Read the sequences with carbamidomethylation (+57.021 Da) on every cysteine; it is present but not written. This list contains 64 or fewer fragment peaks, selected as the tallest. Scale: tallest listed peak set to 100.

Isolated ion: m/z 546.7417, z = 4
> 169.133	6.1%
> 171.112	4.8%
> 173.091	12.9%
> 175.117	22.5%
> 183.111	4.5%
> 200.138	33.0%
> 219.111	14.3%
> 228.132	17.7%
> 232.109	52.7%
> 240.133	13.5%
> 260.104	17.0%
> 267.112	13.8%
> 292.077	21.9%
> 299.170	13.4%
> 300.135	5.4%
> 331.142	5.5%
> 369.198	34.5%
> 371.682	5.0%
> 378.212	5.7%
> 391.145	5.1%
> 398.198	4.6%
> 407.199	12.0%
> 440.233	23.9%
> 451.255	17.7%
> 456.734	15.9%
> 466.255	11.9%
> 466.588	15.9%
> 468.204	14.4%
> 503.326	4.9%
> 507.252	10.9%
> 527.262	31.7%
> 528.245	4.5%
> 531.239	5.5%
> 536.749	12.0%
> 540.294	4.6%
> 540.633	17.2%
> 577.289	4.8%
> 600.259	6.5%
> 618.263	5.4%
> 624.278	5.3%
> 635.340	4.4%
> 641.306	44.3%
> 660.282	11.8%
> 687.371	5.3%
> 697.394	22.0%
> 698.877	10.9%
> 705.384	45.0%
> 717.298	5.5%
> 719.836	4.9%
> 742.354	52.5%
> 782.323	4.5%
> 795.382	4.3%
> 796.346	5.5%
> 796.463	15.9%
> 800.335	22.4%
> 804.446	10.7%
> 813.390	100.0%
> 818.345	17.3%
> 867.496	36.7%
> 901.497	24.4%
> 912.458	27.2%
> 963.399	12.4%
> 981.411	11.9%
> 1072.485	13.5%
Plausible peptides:
1) AEKSDEGTYMCVATNSAGHR	confident
Molecular formula: C87H138N28O34S2; Theoretical neutral mass: 2182.9372 Da; Intensity explained: 59%; Backbone bonds with an ion: 14 of 19; From protein: Roundabout homolog 4 (ROBO4, Q8WZ75); Position in protein: 197-216; Species: Homo sapiens; Neutral mass: 2182.938 Da; Stretches of unproven order: A1-D5, G18-H19
Peak assignments: {"175.117": "y1 +R", "369.198": "y3 +GH", "440.233": "y4 +A", "527.262": "y5 +S", "641.306": "y6 +N", "742.354": "y7 +T", "371.682": "y7^2", "813.390": "y8 +A", "407.199": "y8^2", "912.458": "y9 +V", "456.734": "y9^2", "1072.485": "y10 +C", "536.749": "y10^2", "531.239": "b5", "660.282": "b6 +E", "717.298": "b7 +G", "818.345": "b8 +T", "981.411": "b9 +Y", "624.278": "y6-NH3", "795.382": "y8-H2O", "398.198": "b4-H2O", "800.335": "b8-H2O", "963.399": "b9-H2O", "173.091": "a2", "171.112": "int VA", "232.109": "int CV-CO", "260.104": "int CV", "292.077": "int MC", "331.142": "int CVA", "391.145": "int MCV"}

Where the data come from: Sampled organism(s): Homo sapiens. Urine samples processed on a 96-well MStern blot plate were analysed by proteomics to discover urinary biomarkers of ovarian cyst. Recorded for this sample: material: urine; method: MStern blot, Q Exactive, 75 min gradient, DDA. Digest: trypsin. Peptide fragmentation: HCD.